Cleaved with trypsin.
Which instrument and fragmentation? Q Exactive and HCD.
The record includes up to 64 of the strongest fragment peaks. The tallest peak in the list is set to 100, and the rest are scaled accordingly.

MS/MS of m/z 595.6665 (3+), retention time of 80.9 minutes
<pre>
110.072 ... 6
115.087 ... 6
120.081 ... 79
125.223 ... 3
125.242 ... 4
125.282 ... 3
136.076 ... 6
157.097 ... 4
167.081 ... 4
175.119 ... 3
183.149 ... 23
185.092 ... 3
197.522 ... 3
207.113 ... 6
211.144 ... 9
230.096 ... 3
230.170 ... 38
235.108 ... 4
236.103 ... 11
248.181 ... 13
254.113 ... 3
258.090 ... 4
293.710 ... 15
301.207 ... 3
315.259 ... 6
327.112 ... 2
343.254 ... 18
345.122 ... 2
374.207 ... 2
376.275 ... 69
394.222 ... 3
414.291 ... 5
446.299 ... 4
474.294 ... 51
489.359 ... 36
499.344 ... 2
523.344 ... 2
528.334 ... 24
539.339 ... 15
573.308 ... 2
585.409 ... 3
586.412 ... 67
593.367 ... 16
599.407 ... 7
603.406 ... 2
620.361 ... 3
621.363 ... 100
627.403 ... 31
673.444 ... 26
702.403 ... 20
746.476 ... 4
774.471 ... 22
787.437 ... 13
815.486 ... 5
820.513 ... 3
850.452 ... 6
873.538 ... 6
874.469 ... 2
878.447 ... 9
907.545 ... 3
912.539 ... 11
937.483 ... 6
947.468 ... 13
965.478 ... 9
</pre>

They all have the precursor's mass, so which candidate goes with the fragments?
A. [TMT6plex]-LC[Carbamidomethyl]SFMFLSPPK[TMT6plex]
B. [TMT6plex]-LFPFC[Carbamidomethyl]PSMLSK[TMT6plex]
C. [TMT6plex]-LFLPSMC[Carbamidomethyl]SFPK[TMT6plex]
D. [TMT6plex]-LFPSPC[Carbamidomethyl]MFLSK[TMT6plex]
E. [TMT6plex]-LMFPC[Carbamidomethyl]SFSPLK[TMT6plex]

E

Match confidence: 0.99
Annotated peaks: imm. F at 120.081 | SP-CO internal at 157.097 | SP-H2O internal at 167.081 | PL-CO internal at 183.149 | SP internal at 185.092 | SF-CO internal at 207.113 | PL internal at 211.144 | PC[Carbamidomethyl]-CO internal at 230.096 | whole tag at 230.170 | SF internal at 235.108 | PC[Carbamidomethyl] internal at 258.090 | y3^2 at 293.710 | a1 at 315.259 | PC[Carbamidomethyl]S-H2O internal at 327.112 | b1 at 343.254 | PC[Carbamidomethyl]S internal at 345.122 | y1 at 376.275 | a2 at 446.299 | b2 at 474.294 | y2 at 489.359 | y3 at 586.412 | a3 at 593.367 | b3 at 621.363 | y4 at 673.444 | y5 at 820.513 | a5 at 850.452 | b5 at 878.447 | y6 at 907.545 | a6 at 937.483 | b6-H2O at 947.468 | b6 at 965.478